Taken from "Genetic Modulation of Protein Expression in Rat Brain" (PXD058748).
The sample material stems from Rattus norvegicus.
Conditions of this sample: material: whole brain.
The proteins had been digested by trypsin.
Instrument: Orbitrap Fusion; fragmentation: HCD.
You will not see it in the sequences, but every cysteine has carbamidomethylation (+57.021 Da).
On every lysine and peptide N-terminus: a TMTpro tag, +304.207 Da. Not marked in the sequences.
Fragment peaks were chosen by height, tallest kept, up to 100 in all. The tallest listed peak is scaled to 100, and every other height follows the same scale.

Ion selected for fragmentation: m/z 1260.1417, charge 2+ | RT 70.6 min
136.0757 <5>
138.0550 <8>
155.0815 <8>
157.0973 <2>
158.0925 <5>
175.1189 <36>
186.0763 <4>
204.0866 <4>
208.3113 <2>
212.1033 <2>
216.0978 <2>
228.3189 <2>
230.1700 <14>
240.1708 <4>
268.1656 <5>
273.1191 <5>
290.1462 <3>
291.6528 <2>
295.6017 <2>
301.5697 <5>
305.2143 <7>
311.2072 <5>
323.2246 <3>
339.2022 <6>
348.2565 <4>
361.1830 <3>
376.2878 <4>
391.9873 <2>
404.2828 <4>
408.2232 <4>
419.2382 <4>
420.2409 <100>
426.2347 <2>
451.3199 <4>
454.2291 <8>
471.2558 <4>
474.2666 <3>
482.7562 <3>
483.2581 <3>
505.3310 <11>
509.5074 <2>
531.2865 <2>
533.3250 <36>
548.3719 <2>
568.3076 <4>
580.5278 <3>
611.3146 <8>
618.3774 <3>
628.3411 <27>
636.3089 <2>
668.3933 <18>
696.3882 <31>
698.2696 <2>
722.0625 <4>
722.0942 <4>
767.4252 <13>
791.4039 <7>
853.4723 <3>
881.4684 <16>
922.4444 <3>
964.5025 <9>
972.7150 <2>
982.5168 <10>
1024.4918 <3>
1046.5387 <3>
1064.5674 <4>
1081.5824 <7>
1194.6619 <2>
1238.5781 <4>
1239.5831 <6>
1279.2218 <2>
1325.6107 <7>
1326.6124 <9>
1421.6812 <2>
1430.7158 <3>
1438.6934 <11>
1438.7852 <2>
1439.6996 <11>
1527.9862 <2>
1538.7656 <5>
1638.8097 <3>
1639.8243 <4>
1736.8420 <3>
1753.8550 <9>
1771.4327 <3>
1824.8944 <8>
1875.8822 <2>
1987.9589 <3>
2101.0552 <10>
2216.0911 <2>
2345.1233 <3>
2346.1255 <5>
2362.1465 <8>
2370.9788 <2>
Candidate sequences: {"DLYANTVLSGGTTMYPGIADR": "confident, 99%"}
Elemental formula: C104[13C]7H176N26[15N]2O36S; Calculated mass: 2518.2698 Da; Backbone bonds with an ion: 17 of 20; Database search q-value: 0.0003
Ions assigned: 420.2409 b1; 533.3250 b2; 175.1189 y1; 696.3882 b3; 628.3411 y6; 668.3933 a3; 881.4684 b5; 767.4252 b4; 1439.6996 y14 13C; 1438.6934 y14; 505.3310 a2; 982.5168 b6; 964.5025 b6-H2O; 1326.6124 y13 13C; 155.0815 int PG; 611.3146 y6-NH3; 454.2291 int PGIAD; 1325.6107 y13; 791.4039 y7; 305.2143 tag ion; 1081.5824 b7; 339.2022 int PGIA; 268.1656 int PGI; 136.0757 immonium Y; 273.1191 y2-NH3; 158.0925 y1-NH3; 1639.8243 y16 13C; 1238.5781 y12; 1064.5674 b7-NH3; 474.2666 y4; 361.1830 y3; 853.4723 a5; 922.4444 y8; 290.1462 y2; 1638.8097 y16; 1421.6812 y14-NH3; 531.2865 y5; 1194.6619 b8; 216.0978 int NT